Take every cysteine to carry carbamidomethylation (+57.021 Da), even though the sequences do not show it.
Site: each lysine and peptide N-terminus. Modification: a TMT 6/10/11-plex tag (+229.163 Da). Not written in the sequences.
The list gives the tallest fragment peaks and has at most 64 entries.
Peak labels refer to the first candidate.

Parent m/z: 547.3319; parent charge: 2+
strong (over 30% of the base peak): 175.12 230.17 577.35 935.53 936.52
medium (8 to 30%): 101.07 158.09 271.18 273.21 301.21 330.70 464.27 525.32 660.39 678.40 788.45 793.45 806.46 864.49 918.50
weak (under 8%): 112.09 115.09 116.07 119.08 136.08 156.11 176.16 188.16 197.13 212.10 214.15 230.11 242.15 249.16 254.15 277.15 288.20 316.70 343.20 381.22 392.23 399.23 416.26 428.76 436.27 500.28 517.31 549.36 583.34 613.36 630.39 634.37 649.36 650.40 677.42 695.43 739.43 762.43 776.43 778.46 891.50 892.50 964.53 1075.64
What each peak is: 101.07 -> immonium Q, 112.09 -> immonium R-NH3, 136.08 -> immonium Y, 158.09 -> y1-NH3, 175.12 -> y1, 212.10 -> TQ-H2O internal, 214.15 -> QL-CO internal, 230.11 -> TQ internal, 230.17 -> intact tag, 242.15 -> QL internal, 249.16 -> YL-CO internal, 271.18 -> y2-NH3, 273.21 -> a1, 277.15 -> YL internal, 288.20 -> y2, 301.21 -> b1, 343.20 -> LTQ internal, 399.23 -> y3-NH3, 416.26 -> y3, 436.27 -> a2, 464.27 -> b2, 500.28 -> y4-NH3, 517.31 -> y4, 549.36 -> a3, 577.35 -> b3, 613.36 -> y5-NH3, 630.39 -> y5, 650.40 -> a4, 660.39 -> b4-H2O, 678.40 -> b4, 776.43 -> y6-NH3, 778.46 -> a5, 788.45 -> b5-H2O, 793.45 -> y6, 806.46 -> b5
Leading candidate: AYLTQLR
Est. probability: 99%
Alternatives: none found
PTMs: only the fixed ones
Mass error: -0.2 ppm
Backbone bonds with an ion: 6 of 6
Protein's organism: Nematostella vectensis
Order not shown by the fragments: none

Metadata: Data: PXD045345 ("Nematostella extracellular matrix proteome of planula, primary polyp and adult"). Origin (species): Nematostella vectensis. Sample conditions: material: decellularized mesoglea (extracellular matrix). The proteins were cleaved with trypsin. Acquisition was done on Q Exactive.